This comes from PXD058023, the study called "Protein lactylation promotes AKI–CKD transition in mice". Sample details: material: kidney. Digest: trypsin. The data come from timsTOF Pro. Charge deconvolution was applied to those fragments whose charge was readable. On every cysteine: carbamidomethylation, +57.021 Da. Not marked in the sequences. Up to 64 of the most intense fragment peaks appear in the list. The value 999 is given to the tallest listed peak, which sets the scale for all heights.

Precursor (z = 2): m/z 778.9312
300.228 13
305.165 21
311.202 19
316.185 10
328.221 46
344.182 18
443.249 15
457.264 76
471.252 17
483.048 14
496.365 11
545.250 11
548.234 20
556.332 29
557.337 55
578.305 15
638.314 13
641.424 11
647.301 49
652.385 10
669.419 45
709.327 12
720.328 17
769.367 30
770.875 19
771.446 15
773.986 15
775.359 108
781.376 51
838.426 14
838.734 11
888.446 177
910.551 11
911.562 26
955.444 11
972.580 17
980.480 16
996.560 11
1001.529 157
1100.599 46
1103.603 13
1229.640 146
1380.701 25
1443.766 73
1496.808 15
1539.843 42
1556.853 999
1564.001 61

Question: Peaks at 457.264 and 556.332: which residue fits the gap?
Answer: The spacing of 99.068 matches valine (V), whose residue mass is 99.068.

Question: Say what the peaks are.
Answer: 548.234 is y4 | 647.301 is y5 | 775.359 is y6 | 888.446 is y7 | 1001.529 is y8 | 1100.599 is y9 | 1229.640 is y10 | 1443.766 is y11 | 328.221 is b2 | 457.264 is b3 | 556.332 is b4 | 669.419 is b5 | 910.551 is b7 | 311.202 is b2-NH3 | 652.385 is b5-NH3 | 300.228 is a2 | 641.424 is a5 | 1556.853 is parent | 443.249 is internal-K(hib)EV

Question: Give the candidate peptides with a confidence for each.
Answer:
1. LK(hib)EVLLQVEDER (90%)

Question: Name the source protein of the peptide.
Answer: Myosin-11 (Myh11, O08638), residues 1851 to 1862.